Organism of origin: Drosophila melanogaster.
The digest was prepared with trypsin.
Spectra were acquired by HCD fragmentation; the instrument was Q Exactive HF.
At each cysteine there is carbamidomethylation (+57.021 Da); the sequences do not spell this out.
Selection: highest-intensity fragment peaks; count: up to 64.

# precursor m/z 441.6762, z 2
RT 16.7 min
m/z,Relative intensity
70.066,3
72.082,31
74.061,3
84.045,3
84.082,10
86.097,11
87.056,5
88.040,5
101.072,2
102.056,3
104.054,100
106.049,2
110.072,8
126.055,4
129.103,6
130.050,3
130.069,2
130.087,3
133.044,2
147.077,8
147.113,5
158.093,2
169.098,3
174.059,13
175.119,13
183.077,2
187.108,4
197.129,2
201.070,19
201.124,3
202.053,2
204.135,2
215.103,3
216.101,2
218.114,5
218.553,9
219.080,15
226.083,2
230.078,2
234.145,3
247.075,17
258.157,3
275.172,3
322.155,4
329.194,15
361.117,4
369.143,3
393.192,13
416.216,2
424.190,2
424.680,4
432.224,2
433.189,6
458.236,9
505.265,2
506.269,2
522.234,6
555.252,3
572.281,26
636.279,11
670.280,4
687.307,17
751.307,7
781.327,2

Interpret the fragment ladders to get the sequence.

The neutral mass is 881.338 Da for the 2+ precursor at m/z 441.6762.

Start at 19.018 (water plus a proton) and follow the y series from the C-terminus:
y1 175.119: +156.101 = R
y2 322.155: +147.036 = M(+15.99)
y3 393.192: +71.037 = A
y4 522.234: +129.042 = E
y5 636.279: +114.045 = N
y6 751.307: +115.028 = D
Interval from the last y ion to the full peptide (MH+): 131.04 = M

Take a proton (1.007) as the start and read the b series from the N-terminus:
b2 247.075: +246.068 = a gap (could be D + M, in either order)
b3 361.117: +114.042 = N

The matched sequence, MDNEAM(ox)R, has a theoretical mass of 881.337 Da.

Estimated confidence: confident
Marked peaks:
84.045 immonium E-H2O
87.056 immonium N
88.040 immonium D
102.056 immonium E
104.054 immonium M
158.093 y1-NH3
175.119 y1
219.080 a2
247.075 b2
258.157 y2-CH4SO
322.155 y2
329.194 y3-CH4SO
361.117 b3
393.192 y3
458.236 y4-CH4SO
522.234 y4
572.281 y5-CH4SO
636.279 y5
687.307 y6-CH4SO
751.307 y6